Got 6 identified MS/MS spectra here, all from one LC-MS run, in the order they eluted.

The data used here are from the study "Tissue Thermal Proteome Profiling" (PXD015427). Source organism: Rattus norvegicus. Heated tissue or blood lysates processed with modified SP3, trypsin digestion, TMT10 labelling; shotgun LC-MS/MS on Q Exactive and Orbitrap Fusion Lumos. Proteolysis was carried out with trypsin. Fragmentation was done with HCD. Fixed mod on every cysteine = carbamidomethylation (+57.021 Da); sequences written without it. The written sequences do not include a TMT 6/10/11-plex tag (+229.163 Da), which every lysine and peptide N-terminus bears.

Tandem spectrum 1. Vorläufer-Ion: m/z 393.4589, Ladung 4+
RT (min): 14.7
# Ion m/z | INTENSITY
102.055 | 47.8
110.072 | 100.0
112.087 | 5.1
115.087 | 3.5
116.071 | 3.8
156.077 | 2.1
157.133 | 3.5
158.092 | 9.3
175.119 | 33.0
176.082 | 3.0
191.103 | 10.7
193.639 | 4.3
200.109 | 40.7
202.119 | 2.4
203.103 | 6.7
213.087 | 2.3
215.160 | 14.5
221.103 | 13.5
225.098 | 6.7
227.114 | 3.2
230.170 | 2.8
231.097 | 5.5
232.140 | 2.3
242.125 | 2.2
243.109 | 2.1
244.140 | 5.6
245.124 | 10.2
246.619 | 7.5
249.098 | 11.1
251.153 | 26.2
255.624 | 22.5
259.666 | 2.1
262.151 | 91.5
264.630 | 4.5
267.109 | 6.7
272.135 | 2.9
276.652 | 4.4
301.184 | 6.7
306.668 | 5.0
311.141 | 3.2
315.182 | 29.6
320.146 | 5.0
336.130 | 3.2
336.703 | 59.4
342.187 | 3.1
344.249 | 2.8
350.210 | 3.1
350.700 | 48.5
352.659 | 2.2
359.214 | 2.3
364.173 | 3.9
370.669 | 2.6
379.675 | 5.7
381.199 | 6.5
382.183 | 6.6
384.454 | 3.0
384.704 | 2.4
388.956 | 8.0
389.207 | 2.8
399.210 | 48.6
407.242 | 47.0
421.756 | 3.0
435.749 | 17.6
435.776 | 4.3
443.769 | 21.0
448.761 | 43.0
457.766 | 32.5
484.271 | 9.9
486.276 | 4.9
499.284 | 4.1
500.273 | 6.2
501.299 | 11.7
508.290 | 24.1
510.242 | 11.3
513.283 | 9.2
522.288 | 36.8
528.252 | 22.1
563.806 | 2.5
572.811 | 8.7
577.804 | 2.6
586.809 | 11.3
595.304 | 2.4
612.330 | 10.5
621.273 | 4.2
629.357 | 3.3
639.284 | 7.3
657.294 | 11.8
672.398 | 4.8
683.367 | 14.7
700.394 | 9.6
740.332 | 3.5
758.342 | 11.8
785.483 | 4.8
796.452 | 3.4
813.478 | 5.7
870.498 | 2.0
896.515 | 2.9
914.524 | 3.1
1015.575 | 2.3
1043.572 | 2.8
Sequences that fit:
- RDQALTEEHSR - 0.99
Peak assignments: imm H at 110.072, y2 at 262.151, y3 at 399.210, b4 2+ at 350.700, imm E at 102.055, b5 2+ at 407.242, b6-H2O 2+ at 448.761, y3 2+ at 200.109, b7 2+ at 522.288, y1 at 175.119, b6 2+ at 457.766, b3 2+ at 315.182, b2 2+ at 251.153, y4-H2O 2+ at 255.624, y4 at 528.252, b4-NH3 at 683.367, y5 at 657.294, y6 at 758.342, b2 at 501.299, y4-H2O at 510.242, b8 2+ at 586.809, int. EH-H2O at 249.098, y3-H2O 2+ at 191.103, b3-NH3 at 612.330, y2-NH3 at 245.124, b2-NH3 at 484.271, b4 at 700.394, y1-NH3 at 158.092, b7-H2O 2+ at 513.283, precursor-H2O 4+ at 388.956, y5-H2O at 639.284, int. HS at 225.098, int. TE-CO at 203.103, int. EH at 267.109, y3-NH3 at 382.183, y3-H2O at 381.199, y6 2+ at 379.675, b5 at 813.478, y2-H2O at 244.140, int. TE at 231.097, imm R-NH3 at 112.087, y5-H2O 2+ at 320.146, b3-NH3 2+ at 306.668, a4 at 672.398, a5 at 785.483, y4 2+ at 264.630, b1 2+ at 193.639, y6-H2O at 740.332, b5-NH3 at 796.452, b3 at 629.357, b4-NH3 2+ at 342.187, b6 at 914.524, b6-H2O at 896.515, precursor-H2O 4+ M+1 at 389.207, b7 at 1043.572, cleaved tag at 230.170, y6-H2O 2+ at 370.669, b8-H2O 2+ at 577.804, int. TE-H2O at 213.087, a7 at 1015.575

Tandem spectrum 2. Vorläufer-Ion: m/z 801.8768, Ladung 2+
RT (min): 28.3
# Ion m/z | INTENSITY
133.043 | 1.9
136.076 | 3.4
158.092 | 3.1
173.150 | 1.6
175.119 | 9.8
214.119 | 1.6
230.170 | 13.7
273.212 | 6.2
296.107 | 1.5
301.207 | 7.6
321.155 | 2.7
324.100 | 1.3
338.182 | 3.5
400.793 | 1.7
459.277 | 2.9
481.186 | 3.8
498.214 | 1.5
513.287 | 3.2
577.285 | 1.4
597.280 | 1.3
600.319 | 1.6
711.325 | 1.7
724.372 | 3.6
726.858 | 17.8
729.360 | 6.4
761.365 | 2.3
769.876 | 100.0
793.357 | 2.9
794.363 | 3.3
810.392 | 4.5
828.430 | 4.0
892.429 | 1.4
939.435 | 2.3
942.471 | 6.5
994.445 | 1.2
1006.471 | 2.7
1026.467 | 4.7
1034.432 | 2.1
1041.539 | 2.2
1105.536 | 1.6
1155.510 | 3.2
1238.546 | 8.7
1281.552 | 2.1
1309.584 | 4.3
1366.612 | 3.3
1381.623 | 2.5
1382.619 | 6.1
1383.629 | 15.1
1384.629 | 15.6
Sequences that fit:
- AM[Oxidation]ESEVNVCYR - 0.99
Peak assignments: precursor-CH4SO 2+ at 769.876, cleaved tag at 230.170, y1 at 175.119, y10-CH4SO at 1238.546, b1 at 301.207, b7-CH4SO at 942.471, b5-CH4SO at 729.360, a1 at 273.212, y8 at 1026.467, y6 at 810.392, b6-CH4SO at 828.430, y3-NH3 at 481.186, y2 at 338.182, imm Y at 136.076, y9 at 1155.510, b3-CH4SO at 513.287, y1-NH3 at 158.092, b5 at 793.357, y2-NH3 at 321.155, b7 at 1006.471, y7 at 939.435, b8-CH4SO at 1041.539, imm C(cam) at 133.043, y5 at 711.325, b8 at 1105.536, b4-CH4SO at 600.319, y3 at 498.214, b6 at 892.429, b3 at 577.285, y4 at 597.280

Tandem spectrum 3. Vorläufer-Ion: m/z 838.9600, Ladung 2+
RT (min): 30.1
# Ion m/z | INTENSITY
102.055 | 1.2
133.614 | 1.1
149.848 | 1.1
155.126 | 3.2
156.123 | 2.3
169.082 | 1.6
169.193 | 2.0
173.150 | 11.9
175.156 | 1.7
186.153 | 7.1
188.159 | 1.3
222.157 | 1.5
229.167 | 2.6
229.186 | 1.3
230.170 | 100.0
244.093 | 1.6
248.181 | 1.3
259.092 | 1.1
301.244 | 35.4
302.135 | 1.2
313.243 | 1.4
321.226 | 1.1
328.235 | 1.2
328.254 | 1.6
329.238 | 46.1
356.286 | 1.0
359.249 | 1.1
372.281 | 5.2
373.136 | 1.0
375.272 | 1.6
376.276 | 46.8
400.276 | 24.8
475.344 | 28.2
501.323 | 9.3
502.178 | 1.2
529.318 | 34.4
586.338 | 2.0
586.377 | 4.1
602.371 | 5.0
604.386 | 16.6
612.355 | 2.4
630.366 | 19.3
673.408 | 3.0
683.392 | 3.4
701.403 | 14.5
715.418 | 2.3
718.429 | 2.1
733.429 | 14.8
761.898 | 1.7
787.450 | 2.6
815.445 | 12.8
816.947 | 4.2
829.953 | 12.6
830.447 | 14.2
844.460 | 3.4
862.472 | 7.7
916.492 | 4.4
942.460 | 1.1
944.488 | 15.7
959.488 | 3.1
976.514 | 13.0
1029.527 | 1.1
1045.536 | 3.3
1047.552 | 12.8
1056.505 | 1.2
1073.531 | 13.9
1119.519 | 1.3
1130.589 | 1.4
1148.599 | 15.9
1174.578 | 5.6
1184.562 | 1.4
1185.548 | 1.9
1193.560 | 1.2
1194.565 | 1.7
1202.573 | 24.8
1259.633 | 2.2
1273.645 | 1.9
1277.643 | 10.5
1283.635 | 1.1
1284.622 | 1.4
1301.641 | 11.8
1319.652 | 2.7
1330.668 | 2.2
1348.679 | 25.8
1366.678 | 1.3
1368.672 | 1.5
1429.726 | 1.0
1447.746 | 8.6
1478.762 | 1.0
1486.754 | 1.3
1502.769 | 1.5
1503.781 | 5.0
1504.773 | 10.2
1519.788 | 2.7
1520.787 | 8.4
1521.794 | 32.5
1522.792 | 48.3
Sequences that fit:
- VAETANEEEVK - 0.99
Peak assignments: cleaved tag at 230.170, y1 at 376.276, b1 at 329.238, a1 at 301.244, b3 at 529.318, y2 at 475.344, y10 at 1348.679, b2 at 400.276, b9 at 1202.573, b4 at 630.366, y3 at 604.386, y8 at 1148.599, b7 at 944.488, y4 at 733.429, b5 at 701.403, precursor-NH3 2+ at 830.447, b8 at 1073.531, y6 at 976.514, y7 at 1047.552, b6 at 815.445, precursor-H2O 2+ at 829.953, b10 at 1301.641, y9 at 1277.643, a3 at 501.323, y5 at 862.472, a9 at 1174.578, a2 at 372.281, a4 at 602.371, a7 at 916.492, y3-H2O at 586.377, b5-H2O at 683.392, y5-H2O at 844.460, a8 at 1045.536, y6-NH3 at 959.488, a5 at 673.408, a6 at 787.450, b4-H2O at 612.355, y4-H2O at 715.418, y9-H2O at 1259.633, y10-H2O at 1330.668, b9-NH3 at 1185.548, a10 at 1273.645, int. NE at 244.093, y8-H2O at 1130.589, b10-NH3 at 1284.622, b9-H2O at 1184.562, b8-NH3 at 1056.505, int. AET at 302.135, int. NEEE at 502.178, imm E at 102.055, int. EE at 259.092, y1-NH3 at 359.249, b10-H2O at 1283.635, int. NEE at 373.136

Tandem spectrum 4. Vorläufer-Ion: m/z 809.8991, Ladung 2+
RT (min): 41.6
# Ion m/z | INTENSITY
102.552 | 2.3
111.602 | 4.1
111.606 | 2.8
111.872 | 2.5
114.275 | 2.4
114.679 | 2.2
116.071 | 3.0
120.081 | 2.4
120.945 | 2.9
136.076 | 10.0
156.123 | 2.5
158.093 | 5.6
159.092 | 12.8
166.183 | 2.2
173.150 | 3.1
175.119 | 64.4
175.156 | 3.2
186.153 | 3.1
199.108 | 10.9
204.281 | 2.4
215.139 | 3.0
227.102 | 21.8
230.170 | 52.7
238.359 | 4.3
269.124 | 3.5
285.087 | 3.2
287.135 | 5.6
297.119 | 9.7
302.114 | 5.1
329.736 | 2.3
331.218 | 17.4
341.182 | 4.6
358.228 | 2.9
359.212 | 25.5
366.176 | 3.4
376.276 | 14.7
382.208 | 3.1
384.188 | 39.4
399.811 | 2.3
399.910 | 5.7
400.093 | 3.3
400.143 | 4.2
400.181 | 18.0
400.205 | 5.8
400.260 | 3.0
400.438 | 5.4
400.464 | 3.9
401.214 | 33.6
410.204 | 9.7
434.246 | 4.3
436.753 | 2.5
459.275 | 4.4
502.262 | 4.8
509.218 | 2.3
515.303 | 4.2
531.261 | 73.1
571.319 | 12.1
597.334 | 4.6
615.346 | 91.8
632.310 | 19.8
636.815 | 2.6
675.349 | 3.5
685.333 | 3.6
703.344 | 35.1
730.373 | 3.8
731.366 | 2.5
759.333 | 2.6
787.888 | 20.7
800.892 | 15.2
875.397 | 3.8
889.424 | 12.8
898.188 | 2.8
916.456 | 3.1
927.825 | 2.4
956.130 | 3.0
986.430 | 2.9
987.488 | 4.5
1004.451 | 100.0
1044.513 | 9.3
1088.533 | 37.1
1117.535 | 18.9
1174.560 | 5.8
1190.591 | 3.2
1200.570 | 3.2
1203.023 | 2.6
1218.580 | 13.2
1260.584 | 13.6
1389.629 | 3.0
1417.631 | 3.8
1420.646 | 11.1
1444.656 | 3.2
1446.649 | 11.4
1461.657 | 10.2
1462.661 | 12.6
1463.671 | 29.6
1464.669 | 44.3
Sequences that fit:
- EGDTAWDLTPER - 0.99
Peak assignments: b7 at 1004.451, y5 at 615.346, b3 at 531.261, y1 at 175.119, cleaved tag at 230.170, y3-NH3 at 384.188, y9 at 1088.533, b5 at 703.344, y3 at 401.214, b1 at 359.212, int. PE at 227.102, b4 at 632.310, b8 at 1117.535, a1 at 331.218, precursor-H2O 2+ at 800.892, y11 at 1260.584, b9 at 1218.580, imm W at 159.092, b6 at 889.424, int. TP at 199.108, y1-NH3 at 158.093, y2-NH3 at 287.135, int. WD at 302.114, y4 at 502.262, y5-H2O at 597.334, y8 at 987.488, y6 at 730.373, b5-H2O at 685.333, a5 at 675.349, b9-H2O at 1200.570, a9 at 1190.591, y7 at 916.456, int. LT at 215.139

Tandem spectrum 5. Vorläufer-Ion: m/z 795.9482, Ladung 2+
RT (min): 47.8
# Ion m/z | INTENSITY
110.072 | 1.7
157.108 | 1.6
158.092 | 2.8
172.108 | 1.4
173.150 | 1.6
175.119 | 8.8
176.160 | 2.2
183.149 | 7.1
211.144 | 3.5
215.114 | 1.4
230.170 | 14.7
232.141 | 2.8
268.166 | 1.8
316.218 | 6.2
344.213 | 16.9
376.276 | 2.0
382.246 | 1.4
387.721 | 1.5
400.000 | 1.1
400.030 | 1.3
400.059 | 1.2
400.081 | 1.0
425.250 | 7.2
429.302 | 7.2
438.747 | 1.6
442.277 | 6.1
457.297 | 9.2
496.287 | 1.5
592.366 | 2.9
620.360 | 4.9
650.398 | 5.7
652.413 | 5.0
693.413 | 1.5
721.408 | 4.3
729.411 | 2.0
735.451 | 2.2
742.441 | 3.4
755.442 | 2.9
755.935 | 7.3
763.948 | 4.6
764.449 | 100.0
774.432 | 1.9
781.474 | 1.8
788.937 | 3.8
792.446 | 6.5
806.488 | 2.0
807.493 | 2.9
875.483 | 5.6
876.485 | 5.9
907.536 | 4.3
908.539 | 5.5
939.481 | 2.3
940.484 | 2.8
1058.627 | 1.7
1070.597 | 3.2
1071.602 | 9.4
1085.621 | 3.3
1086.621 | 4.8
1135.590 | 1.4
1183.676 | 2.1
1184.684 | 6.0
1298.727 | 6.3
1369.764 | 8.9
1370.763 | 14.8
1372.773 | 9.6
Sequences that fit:
- NLYTAM[Oxidation]PLPIGR - 0.99
Peak assignments: a5 at 764.449, b1 at 344.213, cleaved tag at 230.170, b2 at 457.297, y1 at 175.119, y4-NH3 at 425.250, a2 at 429.302, b5 at 792.446, a1 at 316.218, y4 at 442.277, b6-CH4SO M+1 at 876.485, b6-CH4SO at 875.483, y6 at 652.413, b3 at 620.360, precursor-CH4SO 2+ at 763.948, b4 at 721.408, y9-CH4SO at 907.536, b8-CH4SO at 1085.621, y10-CH4SO at 1070.597, a3 at 592.366, y2 at 232.141, y1-NH3 at 158.092, b6 M+1 at 940.484, b6 at 939.481, y7-CH4SO at 735.451, y11-CH4SO at 1183.676, y8-CH4SO at 806.488, b5-H2O at 774.432, int. PIG at 268.166, y1-H2O at 157.108, a4 at 693.413, y2-NH3 at 215.114

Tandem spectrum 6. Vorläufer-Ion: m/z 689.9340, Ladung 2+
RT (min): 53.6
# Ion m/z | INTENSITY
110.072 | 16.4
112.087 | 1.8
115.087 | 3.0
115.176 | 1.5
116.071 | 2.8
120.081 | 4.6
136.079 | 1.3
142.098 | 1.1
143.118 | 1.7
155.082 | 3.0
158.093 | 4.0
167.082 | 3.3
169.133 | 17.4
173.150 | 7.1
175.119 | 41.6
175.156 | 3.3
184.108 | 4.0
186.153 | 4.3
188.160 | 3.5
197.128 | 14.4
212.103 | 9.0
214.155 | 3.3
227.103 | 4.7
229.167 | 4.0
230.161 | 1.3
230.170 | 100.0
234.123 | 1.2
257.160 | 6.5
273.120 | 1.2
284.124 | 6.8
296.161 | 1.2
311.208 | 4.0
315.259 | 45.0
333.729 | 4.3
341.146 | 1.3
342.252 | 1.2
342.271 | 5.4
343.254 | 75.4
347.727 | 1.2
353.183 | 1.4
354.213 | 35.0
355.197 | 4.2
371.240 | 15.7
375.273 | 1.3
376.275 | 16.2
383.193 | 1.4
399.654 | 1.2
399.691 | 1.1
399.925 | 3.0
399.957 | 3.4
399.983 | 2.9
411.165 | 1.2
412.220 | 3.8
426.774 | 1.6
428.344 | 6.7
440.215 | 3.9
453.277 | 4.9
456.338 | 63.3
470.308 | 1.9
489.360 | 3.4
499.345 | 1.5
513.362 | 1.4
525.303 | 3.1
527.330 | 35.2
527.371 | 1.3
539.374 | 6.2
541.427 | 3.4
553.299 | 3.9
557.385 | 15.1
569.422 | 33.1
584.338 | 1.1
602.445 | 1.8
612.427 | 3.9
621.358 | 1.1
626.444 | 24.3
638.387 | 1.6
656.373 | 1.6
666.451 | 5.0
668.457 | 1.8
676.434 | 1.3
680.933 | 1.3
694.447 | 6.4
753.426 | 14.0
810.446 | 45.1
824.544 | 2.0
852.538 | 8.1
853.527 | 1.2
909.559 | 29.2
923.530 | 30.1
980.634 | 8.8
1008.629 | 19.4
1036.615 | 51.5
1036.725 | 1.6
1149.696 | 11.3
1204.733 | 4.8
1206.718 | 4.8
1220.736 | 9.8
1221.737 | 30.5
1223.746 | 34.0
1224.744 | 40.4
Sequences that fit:
- ILLGPEGVPVR - 0.99
Peak assignments: cleaved tag at 230.170, b1 at 343.254, b2 at 456.338, y10 at 1036.615, y8 at 810.446, a1 at 315.259, y1 at 175.119, y5 at 527.330, y3-NH3 at 354.213, b3 at 569.422, y9 at 923.530, b7 at 909.559, b4 at 626.444, b8 at 1008.629, int. VP-CO at 169.133, y3 at 371.240, int. VP at 197.128, y7 at 753.426, a8 at 980.634, b6 at 852.538, int. GPE at 284.124, a2 at 428.344, y2-NH3 at 257.160, y4-NH3 at 453.277, int. PE at 227.103, y1-NH3 at 158.093, a3 at 541.427, int. GP at 155.082, a6 at 824.544, y4 at 470.308, imm R-NH3 at 112.087, y6 at 656.373, int. PEGV at 383.193, int. GPEG at 341.146, precursor-H2O 2+ at 680.933